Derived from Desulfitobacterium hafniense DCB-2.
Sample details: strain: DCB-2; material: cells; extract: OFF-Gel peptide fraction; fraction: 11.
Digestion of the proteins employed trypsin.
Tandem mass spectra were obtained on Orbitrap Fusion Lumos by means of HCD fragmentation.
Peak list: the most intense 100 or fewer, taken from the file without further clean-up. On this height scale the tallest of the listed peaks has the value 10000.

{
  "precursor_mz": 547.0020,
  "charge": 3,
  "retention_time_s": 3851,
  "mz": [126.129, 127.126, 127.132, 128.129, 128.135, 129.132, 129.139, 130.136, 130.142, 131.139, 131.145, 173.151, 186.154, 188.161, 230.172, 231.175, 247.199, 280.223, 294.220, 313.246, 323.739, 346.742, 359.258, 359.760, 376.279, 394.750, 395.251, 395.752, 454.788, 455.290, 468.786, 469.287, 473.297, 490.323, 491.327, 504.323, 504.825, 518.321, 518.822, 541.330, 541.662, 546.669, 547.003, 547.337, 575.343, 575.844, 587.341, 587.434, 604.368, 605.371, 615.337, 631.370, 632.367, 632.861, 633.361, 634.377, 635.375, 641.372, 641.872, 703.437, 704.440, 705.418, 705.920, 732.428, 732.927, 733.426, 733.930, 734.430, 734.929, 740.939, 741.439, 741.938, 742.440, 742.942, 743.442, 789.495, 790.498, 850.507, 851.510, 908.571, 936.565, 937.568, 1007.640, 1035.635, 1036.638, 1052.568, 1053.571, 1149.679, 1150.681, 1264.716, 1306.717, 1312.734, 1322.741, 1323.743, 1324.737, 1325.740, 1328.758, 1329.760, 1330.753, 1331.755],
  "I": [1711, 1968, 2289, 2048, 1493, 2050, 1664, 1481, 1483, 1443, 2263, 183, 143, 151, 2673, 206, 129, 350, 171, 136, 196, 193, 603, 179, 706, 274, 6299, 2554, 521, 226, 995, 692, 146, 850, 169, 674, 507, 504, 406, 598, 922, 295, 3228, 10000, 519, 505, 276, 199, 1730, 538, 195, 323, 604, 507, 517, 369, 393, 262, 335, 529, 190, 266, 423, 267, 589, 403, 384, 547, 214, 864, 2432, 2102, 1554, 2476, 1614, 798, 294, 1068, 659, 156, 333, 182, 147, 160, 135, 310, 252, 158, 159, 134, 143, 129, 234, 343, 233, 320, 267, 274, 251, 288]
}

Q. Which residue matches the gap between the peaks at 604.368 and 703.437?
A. Delta = 99.069; match: valine (V) (residue mass 99.068).

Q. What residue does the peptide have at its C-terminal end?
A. Lysine, written K.

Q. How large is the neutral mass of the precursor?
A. Computed: 1637.984 Da. Method: (m/z − 1.00728) × 3.

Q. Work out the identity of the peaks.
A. 376.279 y1 +K[TMT6plex]; 490.323 y2 +N; 604.368 y3 +N; 703.437 y4 +V; 850.507 y5 +F; 1052.568 y7 +SD; 587.434 b1 +[TMT6plex]-K[TMT6plex]; 294.220 b1^2+; 789.495 b3 +SD; 395.251 b3^2+; 936.565 b4 +F; 468.786 b4^2+; 1035.635 b5 +V; 518.321 b5^2+; 1149.679 b6 +N; 575.343 b6^2+; 632.367 b7^2+ +N; 473.297 y2-NH3; 587.341 y3-NH3; 908.571 a4; 1007.640 a5; 541.330 precursor-NH3^3+; 547.003 precursor^3+; 230.172 cleaved tag; 126.129 reporter; 127.126 reporter; 127.132 reporter; 128.129 reporter; 128.135 reporter; 129.132 reporter; 129.139 reporter; 130.136 reporter; 130.142 reporter; 131.139 reporter; 131.145 reporter; 231.175 cleaved tag isotope; 395.752 b3^2+ isotope; 469.287 b4^2+ isotope; 491.327 y2 isotope; 518.822 b5^2+ isotope; 541.662 precursor-NH3^3+ isotope; 575.844 b6^2+ isotope; 605.371 y3 isotope; 704.440 y4 isotope; 790.498 b3 isotope; 851.510 y5 isotope; 937.568 b4 isotope; 1036.638 b5 isotope; 1053.571 y7 isotope; 1150.681 b6 isotope

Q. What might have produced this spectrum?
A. [TMT6plex]-K[TMT6plex]SDFVNNK[TMT6plex], probability 0.99

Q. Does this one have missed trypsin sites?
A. 1, namely after K1.

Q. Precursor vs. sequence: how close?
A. The mass error is +8.1 ppm, as the calculated m/z is 546.9976.

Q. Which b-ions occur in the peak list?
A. b1, b3, b4, b5, b6 and b7.